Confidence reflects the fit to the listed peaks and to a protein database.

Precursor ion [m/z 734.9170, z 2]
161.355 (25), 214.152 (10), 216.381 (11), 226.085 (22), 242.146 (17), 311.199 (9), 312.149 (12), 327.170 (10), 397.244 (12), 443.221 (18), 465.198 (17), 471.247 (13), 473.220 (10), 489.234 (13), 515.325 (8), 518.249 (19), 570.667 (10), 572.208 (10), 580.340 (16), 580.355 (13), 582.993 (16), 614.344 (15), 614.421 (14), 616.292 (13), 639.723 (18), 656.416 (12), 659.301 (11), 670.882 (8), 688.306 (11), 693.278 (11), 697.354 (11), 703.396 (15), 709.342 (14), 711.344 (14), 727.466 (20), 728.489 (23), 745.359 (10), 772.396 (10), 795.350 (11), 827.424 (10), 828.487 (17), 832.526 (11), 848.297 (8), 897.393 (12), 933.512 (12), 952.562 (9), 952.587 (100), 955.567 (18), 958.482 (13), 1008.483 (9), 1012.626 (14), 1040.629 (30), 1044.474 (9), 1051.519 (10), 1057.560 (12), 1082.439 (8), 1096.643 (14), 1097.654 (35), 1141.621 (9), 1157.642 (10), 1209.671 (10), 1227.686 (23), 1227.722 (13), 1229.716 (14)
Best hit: (+57.02)-ALMGSPQLVAAVVR 30%; something unlisted 70%
Ions assigned: a2 214.152 | b2 242.146 | y5 515.325 | internal PQLVAA 580.340 | y12 2+ 614.344 | y13 2+ 670.882 | y7 727.466 | y9 952.587 | y11 1096.643 | y12-H2O 1209.671 | y12 1227.686

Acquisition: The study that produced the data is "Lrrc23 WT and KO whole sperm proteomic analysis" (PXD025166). Species sampled: Mus musculus. Sample details: material: sperm; genotype: Lrrc23 knockout; extract: urea lysate, trypsin digest. Enzymatic digestion was performed using trypsin. For these measurements the instrument was timsTOF Pro.